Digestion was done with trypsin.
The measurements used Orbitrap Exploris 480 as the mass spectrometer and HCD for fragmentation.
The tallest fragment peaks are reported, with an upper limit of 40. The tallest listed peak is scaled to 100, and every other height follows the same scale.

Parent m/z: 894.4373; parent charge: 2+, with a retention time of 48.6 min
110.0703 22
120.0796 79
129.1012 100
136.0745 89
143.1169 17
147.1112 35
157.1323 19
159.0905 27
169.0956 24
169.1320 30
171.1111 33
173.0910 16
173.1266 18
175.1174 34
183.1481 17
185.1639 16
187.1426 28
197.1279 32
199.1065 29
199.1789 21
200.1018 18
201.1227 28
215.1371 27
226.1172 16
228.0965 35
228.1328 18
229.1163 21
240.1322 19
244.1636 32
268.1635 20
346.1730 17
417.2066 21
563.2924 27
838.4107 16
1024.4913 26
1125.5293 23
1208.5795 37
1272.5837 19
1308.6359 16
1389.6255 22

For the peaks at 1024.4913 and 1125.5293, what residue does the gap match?
Here the gap is 101.0380, a match for threonine (T) with its residue mass of 101.0477.

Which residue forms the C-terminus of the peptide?
Arginine [R].

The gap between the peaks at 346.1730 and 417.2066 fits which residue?
The gap comes to 71.0336. The residue that fits is alanine (A), residue mass 71.0371.

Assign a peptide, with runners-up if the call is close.
* TPFAVM(+15.99)TWFQPQYR: almost certain, 99%

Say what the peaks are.
immonium F (120.0796) | immonium Y (136.0745) | immonium W (159.0905) | a2 (171.1111) | y1 (175.1174) | b2 (199.1065) | b3 (346.1730) | b4 (417.2066) | y4 (563.2924) | y6 (838.4107) | y7 (1024.4913) | y8 (1125.5293) | y9-CH4SO (1208.5795) | y9 (1272.5837)

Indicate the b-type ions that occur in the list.
b2, b3 and b4.